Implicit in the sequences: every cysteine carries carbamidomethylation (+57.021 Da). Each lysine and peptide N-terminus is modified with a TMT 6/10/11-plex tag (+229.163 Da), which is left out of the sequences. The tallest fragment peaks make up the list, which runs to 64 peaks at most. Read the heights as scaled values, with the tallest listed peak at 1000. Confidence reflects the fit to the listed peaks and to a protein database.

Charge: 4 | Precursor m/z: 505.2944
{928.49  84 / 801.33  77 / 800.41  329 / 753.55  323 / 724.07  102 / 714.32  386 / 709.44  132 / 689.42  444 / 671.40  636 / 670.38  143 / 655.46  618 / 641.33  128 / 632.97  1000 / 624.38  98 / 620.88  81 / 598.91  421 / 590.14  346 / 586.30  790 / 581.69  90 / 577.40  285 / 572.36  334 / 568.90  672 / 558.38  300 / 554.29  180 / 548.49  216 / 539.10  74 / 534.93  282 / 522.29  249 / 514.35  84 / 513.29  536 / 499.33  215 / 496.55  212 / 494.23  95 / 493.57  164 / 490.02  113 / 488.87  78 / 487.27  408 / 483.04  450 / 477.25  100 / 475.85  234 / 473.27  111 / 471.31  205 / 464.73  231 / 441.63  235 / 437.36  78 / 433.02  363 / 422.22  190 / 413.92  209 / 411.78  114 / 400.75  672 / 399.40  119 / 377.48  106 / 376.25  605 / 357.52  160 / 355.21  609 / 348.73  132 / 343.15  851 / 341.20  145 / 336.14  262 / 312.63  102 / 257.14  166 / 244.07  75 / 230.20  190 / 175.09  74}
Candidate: QTIHLQADQLQHK
Probability correct: 0.99
Formula: C83[13C]8H150N24[15N]2O25; Calculated monoisotopic mass: 2017.1475 Da; Mass error: +0.5 ppm; Matched intensity: 45%; Protein: BRCA2-interacting transcriptional repressor EMSY (EMSY, Q7Z589); Observed mass: 2017.148 Da
Annotated peaks:
- 257.14: y2²⁺
- 355.21: b4²⁺
- 376.25: y1
- 411.78: b5²⁺
- 437.36: y9³⁺
- 475.85: b6²⁺
- 483.04: y10³⁺
- 499.33: y6²⁺
- 513.29: y2
- 514.35: y2 M+1
- 534.93: y7²⁺
- 548.49: b12³⁺ or y12-H2O³⁺
- 554.29: b3-H2O or y12³⁺
- 568.90: b8²⁺
- 572.36: b3
- 598.91: y8²⁺
- 632.97: b9²⁺
- 641.33: y3
- 655.46: y9²⁺
- 689.42: b10²⁺
- 709.44: b4
- 724.07: y10²⁺
- 753.55: b11²⁺

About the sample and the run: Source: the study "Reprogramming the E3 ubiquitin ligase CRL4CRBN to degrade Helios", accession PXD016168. The origin of the sample is Homo sapiens. Sample details: run type: fraction series; strain: Jurkat; material: cells; health: T-cell acute lymphoblastic leukemia cell line; time: 4 hours; tmt channels: vehicle (DMSO) x3, ALV1 1 µM, ALV2 1 µM; fraction: 3. The peptides come from proteins digested with trypsin. The instrument was Orbitrap Fusion Lumos, and the fragmentation method was CID. The fragment scans are low resolution (about ±0.5 m/z).